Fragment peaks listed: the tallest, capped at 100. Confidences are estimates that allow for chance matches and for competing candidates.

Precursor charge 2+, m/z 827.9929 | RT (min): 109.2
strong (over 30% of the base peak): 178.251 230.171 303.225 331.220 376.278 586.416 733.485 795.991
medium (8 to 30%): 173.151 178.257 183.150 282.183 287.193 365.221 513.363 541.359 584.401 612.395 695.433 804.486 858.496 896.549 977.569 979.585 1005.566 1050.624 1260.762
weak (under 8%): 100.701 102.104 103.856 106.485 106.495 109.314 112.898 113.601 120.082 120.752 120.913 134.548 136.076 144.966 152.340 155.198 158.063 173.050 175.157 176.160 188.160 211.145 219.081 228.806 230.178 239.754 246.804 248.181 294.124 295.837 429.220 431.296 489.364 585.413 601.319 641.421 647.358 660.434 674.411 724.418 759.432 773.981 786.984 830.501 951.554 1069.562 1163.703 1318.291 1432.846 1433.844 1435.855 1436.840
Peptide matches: {"(tmt)-TPLAM(ox)YFPLK(tmt)": "99%"}
Elemental formula: C74[13C]8H129N13[15N]2O18S | Backbone bonds with an ion: 8 of 9 | Protein match: L-fucose isomerase_2 domain protein (Dhaf_2628, B8FVE5) | Taxon: Desulfitobacterium hafniense | Measured neutral mass: 1653.971 Da
Peak assignments: 376.278 y1 +K(tmt) | 489.364 y2 +L | 586.416 y3 +P | 733.485 y4 +F | 896.549 y5 +Y | 331.220 b1 +(tmt)-T | 541.359 b3 +PL | 612.395 b4 +A | 759.432 b5 +M(ox) | 1069.562 b7 +YF | 979.585 y6-CH4SO | 1050.624 y7-CH4SO | 1163.703 y8-CH4SO | 1260.762 y9-CH4SO | 695.433 b5-CH4SO | 858.496 b6-CH4SO | 1005.566 b7-CH4SO | 303.225 a1 | 513.363 a3 | 584.401 a4 | 795.991 precursor-CH4SO^2 | 282.183 PLA internal | 429.220 PLAM(ox) internal | 120.082 imm(F) | 136.076 imm(Y) | 230.171 cleaved tag

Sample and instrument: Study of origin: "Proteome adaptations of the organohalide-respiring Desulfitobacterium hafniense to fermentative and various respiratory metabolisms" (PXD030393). Organism(s): Desulfitobacterium hafniense DCB-2. Digested with trypsin. The spectra come from Orbitrap Fusion Lumos, and fragmentation was by HCD.